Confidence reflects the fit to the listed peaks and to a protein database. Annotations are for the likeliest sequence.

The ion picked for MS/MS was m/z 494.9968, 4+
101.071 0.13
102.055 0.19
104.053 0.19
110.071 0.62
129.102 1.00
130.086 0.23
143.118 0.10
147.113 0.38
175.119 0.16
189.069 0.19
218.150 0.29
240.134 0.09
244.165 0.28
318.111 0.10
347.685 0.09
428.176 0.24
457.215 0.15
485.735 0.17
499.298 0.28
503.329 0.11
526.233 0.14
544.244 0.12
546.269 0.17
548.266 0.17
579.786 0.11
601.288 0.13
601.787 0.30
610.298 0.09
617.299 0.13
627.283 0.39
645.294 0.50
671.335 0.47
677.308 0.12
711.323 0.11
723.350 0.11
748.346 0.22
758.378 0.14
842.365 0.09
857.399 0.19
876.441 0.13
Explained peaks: 147.113 y1 +K; 218.150 y2 +A; 548.266 y6; 677.308 y7 +E; 748.346 y8 +A; 876.441 y9 +K; 546.269 y11++ +SQ; 610.298 y12++ +Q; 457.215 b4; 544.244 b5 +S; 645.294 b6 +T; 758.378 b7 +L; 129.102 y1-H2O; 130.086 y1-NH3; 601.288 y12-H2O++; 601.787 y12-NH3++; 526.233 b5-H2O; 627.283 b6-H2O; 617.299 a6; 101.071 imm Q; 102.055 imm E
Ranking:
- NRDASTLQSQKAEGTGDAK | confident, 99%
Error: +1.1 ppm | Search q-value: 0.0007 | Taxon: Homo sapiens | Precursor neutral mass: 1975.958 Da

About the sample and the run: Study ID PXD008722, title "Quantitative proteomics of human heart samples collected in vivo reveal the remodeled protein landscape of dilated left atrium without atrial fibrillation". Sample organism: Homo sapiens. Experimental condition: material: right atrium biopsy; clinical group: mitral valve regurgitation; fraction: 2. The proteins had been digested by trypsin. Spectra from Q Exactive, fragmentation method HCD.